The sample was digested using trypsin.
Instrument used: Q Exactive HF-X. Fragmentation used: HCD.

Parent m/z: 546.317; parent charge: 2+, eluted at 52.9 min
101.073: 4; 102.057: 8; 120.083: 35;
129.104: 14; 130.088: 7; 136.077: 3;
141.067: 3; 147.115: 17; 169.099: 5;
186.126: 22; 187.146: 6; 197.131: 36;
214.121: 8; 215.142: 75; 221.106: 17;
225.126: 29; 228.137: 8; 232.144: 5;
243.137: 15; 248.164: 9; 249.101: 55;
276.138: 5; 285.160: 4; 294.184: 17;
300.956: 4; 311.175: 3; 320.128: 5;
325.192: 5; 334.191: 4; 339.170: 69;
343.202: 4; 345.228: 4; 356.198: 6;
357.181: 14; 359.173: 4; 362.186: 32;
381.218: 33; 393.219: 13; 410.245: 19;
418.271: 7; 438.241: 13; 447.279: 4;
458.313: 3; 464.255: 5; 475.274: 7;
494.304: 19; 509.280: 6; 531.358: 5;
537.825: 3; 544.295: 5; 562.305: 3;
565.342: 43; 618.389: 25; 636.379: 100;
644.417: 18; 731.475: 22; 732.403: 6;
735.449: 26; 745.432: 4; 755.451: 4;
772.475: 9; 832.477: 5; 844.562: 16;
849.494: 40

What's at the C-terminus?
Lysine (K)

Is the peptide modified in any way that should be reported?
Modifications to report: none.

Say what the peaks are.
y6 (636.379), a2 (215.142), b3-H2O (339.170), y5 (565.342), y8 (849.494), immonium F (120.083), y3 (381.218), b2-H2O (225.126), y7 (735.449), NV-CO internal (186.126), y4 (494.304), y1 (147.115), y2 (294.184), b2 (243.137), b3 (357.181), y1-H2O (129.104), b4-H2O (438.241), NV internal (214.121), LN internal (228.137), a1 (102.057), y1-NH3 (130.088), b5-H2O (509.280), NVAA internal (356.198), NVA internal (285.160), AALS internal (343.202)

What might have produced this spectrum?
ELNVAALSFK
Reliability: 99%
Probably co-isolated: DGFQVSLIGR/2 at m/z 546.30, with y2 (232.144), b3 (320.128), y3 (345.228), y4 (458.313), y6 (644.417), y7 (772.475)